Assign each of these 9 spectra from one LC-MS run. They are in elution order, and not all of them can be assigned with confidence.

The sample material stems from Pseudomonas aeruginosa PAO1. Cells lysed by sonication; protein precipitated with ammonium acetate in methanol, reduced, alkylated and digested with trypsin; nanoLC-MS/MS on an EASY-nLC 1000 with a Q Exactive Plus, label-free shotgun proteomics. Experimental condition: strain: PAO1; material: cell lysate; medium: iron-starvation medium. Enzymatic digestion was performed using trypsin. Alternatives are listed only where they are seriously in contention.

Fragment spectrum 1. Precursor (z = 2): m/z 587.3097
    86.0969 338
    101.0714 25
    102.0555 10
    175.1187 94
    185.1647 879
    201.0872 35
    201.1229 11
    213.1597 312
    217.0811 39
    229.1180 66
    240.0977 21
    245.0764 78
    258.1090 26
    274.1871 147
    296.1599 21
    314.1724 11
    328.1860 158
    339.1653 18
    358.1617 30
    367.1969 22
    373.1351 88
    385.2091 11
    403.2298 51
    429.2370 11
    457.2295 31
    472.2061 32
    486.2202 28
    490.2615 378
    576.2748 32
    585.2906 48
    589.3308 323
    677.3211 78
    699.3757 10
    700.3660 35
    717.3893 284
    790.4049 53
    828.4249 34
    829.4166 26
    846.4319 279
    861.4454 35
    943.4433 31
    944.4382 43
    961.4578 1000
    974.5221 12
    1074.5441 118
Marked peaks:
  175.12 y1 +R
  274.19 y2 +V
  403.23 y3 +E
  490.26 y4 +S
  589.33 y5 +V
  717.39 y6 +Q
  846.43 y7 +E
  961.46 y8 +D
  1074.54 y9 +L
  213.16 b2 +VL
  328.19 b3 +D
  457.23 b4 +E
  585.29 b5 +Q
  699.38 y6-H2O
  700.37 y6-NH3
  828.42 y7-H2O
  943.44 y8-H2O
  944.44 y8-NH3
  185.16 a2
  429.24 a4
  201.12 int(LD-CO)
  217.08 int(SE)
  229.12 int(LD)
  240.10 int(EQ-H2O)
  245.08 int(DE)
  258.11 int(EQ)
  358.16 int(LDE)
  373.14 int(DEQ)
  472.21 int(DEQV)
  486.22 int(LDEQ)
  86.10 imm. L/I
  101.07 imm. Q
  102.06 imm. E
Proposed sequence: VLDEQVSEVR (99%)
PTMs: none; Theoretical neutral mass: 1172.6037 Da; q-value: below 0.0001

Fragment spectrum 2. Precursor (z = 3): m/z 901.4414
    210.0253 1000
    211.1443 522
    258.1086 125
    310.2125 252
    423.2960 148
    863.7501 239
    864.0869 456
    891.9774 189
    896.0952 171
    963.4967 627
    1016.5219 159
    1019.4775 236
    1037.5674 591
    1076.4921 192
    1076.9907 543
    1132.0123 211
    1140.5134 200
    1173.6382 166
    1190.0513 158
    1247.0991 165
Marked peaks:
  1019.48 y18++
  1076.49 y19++ +N
  1140.51 y20++ +Q
  1190.05 y21++ +V
  863.75 y23+++ +PL
  211.14 b2 +IP
  423.30 b4 +LV
  1037.57 b10
  1132.01 y20-NH3++
  310.21 int(PLV)
  864.09 y23+++ M+1
Proposed sequence: IPLVQNGTVDIEC[Carbamidomethyl]GSTTNNEERQK (90%)
PTMs: carbamidomethylation on C13; Theoretical neutral mass: 2701.2977 Da; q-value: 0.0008

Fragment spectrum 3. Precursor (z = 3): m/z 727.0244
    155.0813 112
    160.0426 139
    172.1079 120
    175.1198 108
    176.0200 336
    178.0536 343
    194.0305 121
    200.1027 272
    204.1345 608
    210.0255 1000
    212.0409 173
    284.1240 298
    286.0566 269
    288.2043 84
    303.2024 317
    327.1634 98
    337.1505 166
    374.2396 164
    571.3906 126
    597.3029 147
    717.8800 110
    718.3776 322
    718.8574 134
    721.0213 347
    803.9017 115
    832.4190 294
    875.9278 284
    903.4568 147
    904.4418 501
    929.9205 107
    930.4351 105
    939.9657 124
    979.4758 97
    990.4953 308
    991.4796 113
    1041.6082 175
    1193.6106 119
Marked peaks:
  204.13 y2 +GK
  303.20 y3 +V
  374.24 y4 +A
  1193.61 y11
  597.30 y11++
  717.88 y14++ +AGL
  803.90 y16++ +GD
  832.42 y17++ +G
  875.93 y18++ +S
  904.44 y19++ +G
  939.97 y20++ +A
  990.50 y21++ +T
  200.10 b2 +QA
  284.12 b3-NH3
  929.92 b20-H2O++
  172.11 a2
  721.02 precursor-H2O+++
Proposed sequence: QATAGSGGDAGLAC[Carbamidomethyl]DRFAVAVGK (99%)
PTMs: carbamidomethylation on C14; Theoretical neutral mass: 2178.0488 Da; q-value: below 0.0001

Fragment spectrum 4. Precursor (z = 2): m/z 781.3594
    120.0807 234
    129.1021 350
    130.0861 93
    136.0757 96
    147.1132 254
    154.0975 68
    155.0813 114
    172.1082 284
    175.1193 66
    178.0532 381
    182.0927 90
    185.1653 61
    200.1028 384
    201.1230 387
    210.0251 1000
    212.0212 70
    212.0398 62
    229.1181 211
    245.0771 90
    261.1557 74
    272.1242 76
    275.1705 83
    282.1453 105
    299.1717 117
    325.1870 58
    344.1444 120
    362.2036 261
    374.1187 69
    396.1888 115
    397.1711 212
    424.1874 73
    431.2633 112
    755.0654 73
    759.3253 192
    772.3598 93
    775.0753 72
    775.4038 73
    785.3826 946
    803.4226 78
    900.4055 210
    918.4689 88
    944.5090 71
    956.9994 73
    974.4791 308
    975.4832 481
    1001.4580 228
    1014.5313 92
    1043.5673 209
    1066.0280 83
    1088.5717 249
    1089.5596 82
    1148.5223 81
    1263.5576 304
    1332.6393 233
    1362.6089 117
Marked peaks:
  147.11 y1 +K
  261.16 y2 +N
  362.20 y3 +T
  785.38 y6 +PYY
  900.41 y7 +D
  1001.46 y8 +T
  1148.52 y9 +F
  1263.56 y10 +D
  1362.61 y11 +V
  200.10 b2 +QA
  299.17 b3 +V
  129.10 y1-H2O
  130.09 y1-NH3
  182.09 b2-H2O
  282.15 b3-NH3
  396.19 b4-H2O
  397.17 b4-NH3
  759.33 b7-H2O
  172.11 a2
  772.36 precursor-H2O++
  424.19 int(PYY)
  120.08 imm. F
  136.08 imm. Y
Proposed sequence: QAVDFTDPYYTNK (99%)
PTMs: none; Theoretical neutral mass: 1560.7096 Da; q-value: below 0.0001

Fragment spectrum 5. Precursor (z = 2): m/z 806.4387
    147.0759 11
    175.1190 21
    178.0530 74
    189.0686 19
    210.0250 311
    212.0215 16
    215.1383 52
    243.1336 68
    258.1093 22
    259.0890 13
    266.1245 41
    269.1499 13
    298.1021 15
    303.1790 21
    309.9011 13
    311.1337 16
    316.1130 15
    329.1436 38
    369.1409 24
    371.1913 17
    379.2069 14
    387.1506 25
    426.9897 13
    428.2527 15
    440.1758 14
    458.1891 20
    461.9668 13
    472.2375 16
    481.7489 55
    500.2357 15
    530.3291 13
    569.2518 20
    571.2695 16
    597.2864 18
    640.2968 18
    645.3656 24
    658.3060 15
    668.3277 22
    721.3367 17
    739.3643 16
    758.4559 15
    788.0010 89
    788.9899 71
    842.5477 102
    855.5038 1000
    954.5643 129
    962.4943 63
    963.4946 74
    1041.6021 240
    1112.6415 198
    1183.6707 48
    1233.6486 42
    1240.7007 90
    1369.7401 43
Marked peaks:
  175.12 y1 +R
  303.18 y3 +GA
  645.37 y7
  758.46 y8 +I
  855.50 y9 +P
  428.25 y9++
  954.56 y10 +V
  1041.60 y11 +S
  1112.64 y12 +A
  1183.67 y13 +A
  1240.70 y14 +G
  1369.74 y15 +E
  243.13 b2 +LE
  500.24 b5 +EGA
  571.27 b6 +A
  658.31 b7 +S
  640.30 b7-H2O
  739.36 b8-H2O
  215.14 a2
  472.24 a5
  258.11 int(EGA)
  298.10 int(EEG-H2O)
  316.11 int(EEG)
  329.14 int(EGAA)
  387.15 int(EEGA)
Proposed sequence: LEEGAASVPIGSVVGAR (99%)
PTMs: none; Theoretical neutral mass: 1610.8628 Da; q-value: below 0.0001

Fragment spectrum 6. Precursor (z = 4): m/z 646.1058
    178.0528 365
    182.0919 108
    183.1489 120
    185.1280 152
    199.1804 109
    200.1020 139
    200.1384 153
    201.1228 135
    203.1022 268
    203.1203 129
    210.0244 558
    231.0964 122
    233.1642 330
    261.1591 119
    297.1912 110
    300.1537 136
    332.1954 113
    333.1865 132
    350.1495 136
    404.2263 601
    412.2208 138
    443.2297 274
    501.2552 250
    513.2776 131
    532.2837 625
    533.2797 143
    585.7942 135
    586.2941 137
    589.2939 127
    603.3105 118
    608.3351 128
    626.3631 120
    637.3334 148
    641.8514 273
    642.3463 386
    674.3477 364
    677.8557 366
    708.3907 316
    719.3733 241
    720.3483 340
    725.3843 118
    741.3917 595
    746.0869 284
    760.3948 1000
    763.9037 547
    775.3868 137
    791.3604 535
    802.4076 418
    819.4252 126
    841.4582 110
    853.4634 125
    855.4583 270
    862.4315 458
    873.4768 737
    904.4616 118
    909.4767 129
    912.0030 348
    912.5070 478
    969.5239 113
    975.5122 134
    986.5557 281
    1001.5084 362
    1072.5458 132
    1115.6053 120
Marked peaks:
  333.19 y3 +ASR
  404.23 y4 +A
  532.28 y5 +Q
  760.39 y7 +DL
  873.48 y8 +L
  986.56 y9 +I
  1115.61 y10 +E
  763.90 y14++
  912.00 y17++ +PAK
  608.34 y17+++
  969.52 y18++ +D
  200.10 b2 +QA
  855.46 y8-H2O
  182.09 b2-H2O
  443.23 b4-NH3
  513.28 b5-H2O
  626.36 b6-H2O
  741.39 b7-H2O
  909.48 b9-H2O
  725.38 b14-NH3++
  641.85 precursor-NH3++++
  185.13 int(LA)
  200.14 int(AK)
  233.16 int(FL-CO)
  261.16 int(FL)
  297.19 int(PAK)
  300.15 int(ALD)
  332.20 int(AFL)
  412.22 int(DPAK)
  912.51 y17++ M+1
Proposed sequence: QAFLALDPAKPADKEILDLQAASR (90%)
PTMs: none; Theoretical neutral mass: 2580.3912 Da; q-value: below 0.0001

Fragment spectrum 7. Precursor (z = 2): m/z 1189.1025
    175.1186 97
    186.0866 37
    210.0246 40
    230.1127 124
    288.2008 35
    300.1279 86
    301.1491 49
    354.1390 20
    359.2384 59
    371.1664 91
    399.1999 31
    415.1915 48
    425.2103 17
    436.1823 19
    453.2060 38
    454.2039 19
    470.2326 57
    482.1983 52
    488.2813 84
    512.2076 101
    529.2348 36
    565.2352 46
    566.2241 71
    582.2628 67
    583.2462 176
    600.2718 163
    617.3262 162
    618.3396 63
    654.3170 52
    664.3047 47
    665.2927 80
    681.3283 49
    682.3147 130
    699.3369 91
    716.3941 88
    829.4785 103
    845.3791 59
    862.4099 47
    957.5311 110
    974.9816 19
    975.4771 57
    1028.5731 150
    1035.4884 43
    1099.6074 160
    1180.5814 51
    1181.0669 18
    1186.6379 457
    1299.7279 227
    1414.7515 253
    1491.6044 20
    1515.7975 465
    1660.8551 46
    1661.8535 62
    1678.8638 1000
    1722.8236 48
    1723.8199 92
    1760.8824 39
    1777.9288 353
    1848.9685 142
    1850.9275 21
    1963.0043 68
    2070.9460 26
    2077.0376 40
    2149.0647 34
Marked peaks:
  175.12 y1 +R
  288.20 y2 +I
  359.24 y3 +A
  488.28 y4 +E
  617.33 y5 +E
  716.39 y6 +V
  829.48 y7 +L
  957.53 y8 +Q
  1028.57 y9 +A
  1099.61 y10 +A
  1186.64 y11 +S
  1299.73 y12 +I
  1414.75 y13 +D
  1515.80 y14 +T
  1678.86 y15 +Y
  1777.93 y16 +V
  1848.97 y17 +A
  1963.00 y18 +N
  2077.04 y19 +N
  230.11 b2 +TQ
  301.15 b3 +A
  415.19 b4 +N
  529.23 b5 +N
  600.27 b6 +A
  699.34 b7 +V
  862.41 b8 +Y
  1760.88 b17
  1660.86 y15-H2O
  1661.85 y15-NH3
  512.21 b5-NH3
  582.26 b6-H2O
  583.25 b6-NH3
  681.33 b7-H2O
  682.31 b7-NH3
  845.38 b8-NH3
  1180.58 precursor-NH3++
  186.09 int(AN)
  300.13 int(ANN)
  371.17 int(ANNA)
  399.20 int(NNAV)
Proposed sequence: TQANNAVYTDISAAQLVEEAIR (99%)
PTMs: none; Theoretical neutral mass: 2376.1921 Da; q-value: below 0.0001

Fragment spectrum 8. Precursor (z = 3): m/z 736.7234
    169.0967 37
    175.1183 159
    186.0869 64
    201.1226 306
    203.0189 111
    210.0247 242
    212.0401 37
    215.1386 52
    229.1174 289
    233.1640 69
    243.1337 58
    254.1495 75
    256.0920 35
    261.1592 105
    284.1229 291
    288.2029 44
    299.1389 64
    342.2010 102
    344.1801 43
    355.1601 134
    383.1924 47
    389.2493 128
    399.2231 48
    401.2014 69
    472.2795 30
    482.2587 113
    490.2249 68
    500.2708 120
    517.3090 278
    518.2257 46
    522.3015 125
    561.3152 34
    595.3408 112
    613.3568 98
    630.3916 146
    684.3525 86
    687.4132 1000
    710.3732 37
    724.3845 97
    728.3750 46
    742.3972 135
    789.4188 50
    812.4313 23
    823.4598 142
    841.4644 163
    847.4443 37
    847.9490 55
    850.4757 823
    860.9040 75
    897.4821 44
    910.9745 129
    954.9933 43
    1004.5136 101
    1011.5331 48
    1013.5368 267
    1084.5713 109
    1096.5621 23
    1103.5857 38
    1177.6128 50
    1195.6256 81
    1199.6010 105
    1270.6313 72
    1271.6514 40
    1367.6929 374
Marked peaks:
  175.12 y1 +R
  288.20 y2 +L
  389.25 y3 +T
  517.31 y4 +Q
  630.39 y5 +I
  687.41 y6 +G
  850.48 y7 +Y
  1013.54 y8 +Y
  1084.57 y9 +A
  1199.60 y10 +D
  1270.63 y11 +A
  1367.69 y12 +P
  684.35 y12++
  229.12 b2 +DL
  342.20 b3 +L
  399.22 b4 +G
  500.27 b5 +T
  613.36 b6 +L
  742.40 b7 +E
  841.46 b8 +V
  1195.63 b12
  482.26 b5-H2O
  595.34 b6-H2O
  724.38 b7-H2O
  823.46 b8-H2O
  1177.61 b12-H2O
  201.12 a2
  169.10 int(PA)
  215.14 int(TL)
  243.13 int(LE)
  284.12 int(PAD)
  344.18 int(TLE)
  355.16 int(PADA)
  383.19 int(VPAD)
  401.20 int(GTLE)
  518.23 int(PADAY)
Proposed sequence: DLLGTLEVPADAYYGIQTLR (99%)
PTMs: none; Theoretical neutral mass: 2207.1474 Da; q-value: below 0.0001

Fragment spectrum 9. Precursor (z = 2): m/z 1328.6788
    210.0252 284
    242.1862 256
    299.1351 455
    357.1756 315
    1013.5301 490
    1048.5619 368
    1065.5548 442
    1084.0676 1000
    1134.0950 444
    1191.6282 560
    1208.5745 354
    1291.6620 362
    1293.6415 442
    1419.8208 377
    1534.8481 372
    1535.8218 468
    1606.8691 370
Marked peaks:
  242.19 b2 +LK
  1065.55 b10
  1419.82 b13 +KLL
  1534.85 b14 +D
  1048.56 b20++
  1084.07 b21++ +A
  299.14 int(PSN)
  357.18 int(AAVD)
Proposed sequence: LKPSNPAELDKLLDAAGYQAAVDAEG (60%)